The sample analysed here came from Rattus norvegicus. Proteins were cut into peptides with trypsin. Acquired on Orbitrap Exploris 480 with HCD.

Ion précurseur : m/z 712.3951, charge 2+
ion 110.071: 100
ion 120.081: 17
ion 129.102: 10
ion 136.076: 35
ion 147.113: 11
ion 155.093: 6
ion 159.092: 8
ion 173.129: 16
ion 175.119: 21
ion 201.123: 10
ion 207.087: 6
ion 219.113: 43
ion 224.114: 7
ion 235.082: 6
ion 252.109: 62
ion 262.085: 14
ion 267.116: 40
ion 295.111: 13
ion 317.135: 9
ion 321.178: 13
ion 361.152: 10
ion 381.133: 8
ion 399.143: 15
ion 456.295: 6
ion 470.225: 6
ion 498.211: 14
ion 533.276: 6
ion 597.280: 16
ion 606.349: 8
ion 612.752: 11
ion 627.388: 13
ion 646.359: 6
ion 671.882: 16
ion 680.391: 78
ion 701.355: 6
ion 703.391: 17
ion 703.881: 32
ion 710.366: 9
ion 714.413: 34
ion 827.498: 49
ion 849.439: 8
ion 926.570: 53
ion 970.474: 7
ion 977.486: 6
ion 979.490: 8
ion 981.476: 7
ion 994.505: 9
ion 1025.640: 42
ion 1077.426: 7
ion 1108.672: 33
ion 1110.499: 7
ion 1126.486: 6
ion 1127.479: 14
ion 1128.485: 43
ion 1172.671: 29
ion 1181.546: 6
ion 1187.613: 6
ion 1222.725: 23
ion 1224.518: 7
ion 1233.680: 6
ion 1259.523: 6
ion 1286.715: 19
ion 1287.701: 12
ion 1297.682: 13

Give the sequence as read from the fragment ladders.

The precursor at m/z 712.3951 with charge 2+ has a neutral mass of 1422.776 Da.

Stepping through the y ions from the C-terminus, beginning from water plus a proton (19.018):
y1 175.119: +156.101 = R
y ion 627.388: +452.269 = an unassigned stretch
y ion 714.413: +87.025 = S
y ion 827.498: +113.085 = L/I
y ion 926.570: +99.072 = V
y ion 1025.640: +99.070 = V
y ion 1172.671: +147.031 = M(+15.99)
y ion 1286.715: +114.044 = N
The gap from the last y ion to the whole peptide (MH+) is 137.07, which corresponds to H

The b ladder begins at 1.007 (a proton) and is read from the N-terminus:
b2 252.109: +251.102 = tentatively H + N, order unknown
b3 399.143: +147.034 = M(+15.99)
b4 498.211: +99.068 = V
b5 597.280: +99.069 = V
b6 710.366: +113.086 = L/I

Putting the steps together: HNM(+15.99)VVLS<gap 452.269>R. This is not a full sequence. L is written for L/I.

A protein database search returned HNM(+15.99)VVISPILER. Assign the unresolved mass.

452.269 Da is PILE, whose residues add up to 452.263.
Calculated mass 1422.765 Da; observed 1422.776 Da.

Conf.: confident, 99%
Peak labels:
175.119 → y1
627.388 → y5
714.413 → y6
827.498 → y7
926.570 → y8
1025.640 → y9
1172.671 → y10
1286.715 → y11
252.109 → b2
399.143 → b3
498.211 → b4
597.280 → b5
710.366 → b6
1108.672 → y10-CH4SO
235.082 → b2-NH3
381.133 → b3-H2O
224.114 → a2
680.391 → precursor-CH4SO++
703.391 → precursor-H2O++
703.881 → precursor-NH3++
173.129 → int(IS-CO)
201.123 → int(IS)
262.085 → int(NM(+15.99))
361.152 → int(NM(+15.99)V)
110.071 → imm H
Probable second peptide in the scan: YMC(+45.99)ENQATISSK (2+, m/z 710.80): y1 147.113, b2 295.111, y3 321.178, y6 606.349, y9 977.486, y10 1126.486